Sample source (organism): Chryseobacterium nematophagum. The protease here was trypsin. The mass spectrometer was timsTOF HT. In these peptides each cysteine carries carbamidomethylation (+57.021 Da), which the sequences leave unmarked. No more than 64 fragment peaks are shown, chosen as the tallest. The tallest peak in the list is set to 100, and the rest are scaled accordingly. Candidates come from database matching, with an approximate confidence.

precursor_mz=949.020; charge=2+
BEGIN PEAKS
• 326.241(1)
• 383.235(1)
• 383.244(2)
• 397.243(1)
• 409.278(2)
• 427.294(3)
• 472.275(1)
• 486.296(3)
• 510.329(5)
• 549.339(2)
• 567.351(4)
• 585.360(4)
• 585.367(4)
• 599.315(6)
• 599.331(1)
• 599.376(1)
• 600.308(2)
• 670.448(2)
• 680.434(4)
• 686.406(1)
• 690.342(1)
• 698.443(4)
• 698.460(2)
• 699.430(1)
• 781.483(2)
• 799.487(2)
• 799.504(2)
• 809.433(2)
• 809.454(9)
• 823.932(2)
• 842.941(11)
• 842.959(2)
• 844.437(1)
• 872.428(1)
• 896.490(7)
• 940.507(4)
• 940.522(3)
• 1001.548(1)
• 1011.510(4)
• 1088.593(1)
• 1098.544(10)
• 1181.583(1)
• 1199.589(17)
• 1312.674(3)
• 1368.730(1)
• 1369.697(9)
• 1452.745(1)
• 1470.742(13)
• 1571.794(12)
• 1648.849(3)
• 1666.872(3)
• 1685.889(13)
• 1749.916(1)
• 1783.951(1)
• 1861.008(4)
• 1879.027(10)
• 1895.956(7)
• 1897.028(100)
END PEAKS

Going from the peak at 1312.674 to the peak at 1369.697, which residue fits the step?
That is a gap of 57.023, so it matches glycine (G) (residue mass 57.021).

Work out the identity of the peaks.
b3 at 326.24, y3 at 383.24, b4-H2O at 409.28, b4 at 427.29, b5-H2O at 510.33, b6-H2O at 567.35, b6 at 585.36, y5 at 599.32, y11^2+ at 600.31, a7 at 670.45, b7-H2O at 680.43, b7 at 698.44, b8-H2O at 781.48, b8 at 799.49, y7 at 809.45, y16^2+ at 842.94, y8 at 896.49, parent-NH3^2+ at 940.51, b10 at 1001.55, y9 at 1011.51, b11 at 1088.59, y10 at 1098.54, y11-H2O at 1181.58, y11 at 1199.59, y12 at 1312.67, y13 at 1369.70, y14-H2O at 1452.75, y14 at 1470.74, y15 at 1571.79, y16-H2O at 1666.87, y17 at 1783.95, parent at 1897.03

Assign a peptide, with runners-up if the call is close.
- LVLTTGLTSDSPISEHVK (prob. 99%)

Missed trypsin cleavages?
No.

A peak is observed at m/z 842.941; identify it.
m/z 842.941 is due to y16^2+, that is, the last 16 residues (LTTGLTSDSPISEHVK), charge 2+.

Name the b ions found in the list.
b3, b4, b6, b7, b8, b10 and b11.